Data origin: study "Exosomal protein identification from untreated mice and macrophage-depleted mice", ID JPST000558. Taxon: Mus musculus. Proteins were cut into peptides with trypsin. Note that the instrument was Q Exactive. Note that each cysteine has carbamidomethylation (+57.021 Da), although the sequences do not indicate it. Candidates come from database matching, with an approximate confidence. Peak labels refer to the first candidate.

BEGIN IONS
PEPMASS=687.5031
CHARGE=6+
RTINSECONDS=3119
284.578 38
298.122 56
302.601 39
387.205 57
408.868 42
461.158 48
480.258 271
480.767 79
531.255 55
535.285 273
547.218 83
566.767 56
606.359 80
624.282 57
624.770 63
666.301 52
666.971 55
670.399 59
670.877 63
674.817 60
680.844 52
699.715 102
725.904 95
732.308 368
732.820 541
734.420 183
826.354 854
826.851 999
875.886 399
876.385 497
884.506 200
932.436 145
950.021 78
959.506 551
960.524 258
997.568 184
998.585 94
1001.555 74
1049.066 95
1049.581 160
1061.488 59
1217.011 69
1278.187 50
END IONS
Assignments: y7 (884.506), y8 (997.568), y10(2+) (606.359), y11(2+) (670.399), y12(2+) (734.420), y16(2+) (950.021), y18(2+) (1049.066), y18(3+) (699.715), b10 (1061.488), b10(2+) (531.255), b11(2+) (566.767), b12(2+) (624.282), b13(2+) (674.817), b14(2+) (732.308), b16(2+) (826.354), b17(2+) (875.886), b18(2+) (932.436), y12-NH3(2+) (725.904), b13-NH3(2+) (666.301), b16(2+)+i (826.851), b17(2+)+i (876.385)
Putative peptide: RPPDAGGCLHADTDMGVLCPTGCTLQQTLLNQERPIK (highly likely)
Chemical formula: C171H283N53O57S4
Intensity explained: 61%
Bond coverage: 15 of 36
Protein match: Fibrinogen beta chain (Fgb, Q8K0E8)
Location: 78-114
Species: Mus musculus
Precursor neutral mass: 4118.975 Da
Order not shown by the fragments: R1-H10, M15-G16, P20-T21, G22-L25, T28-L29, N31-K37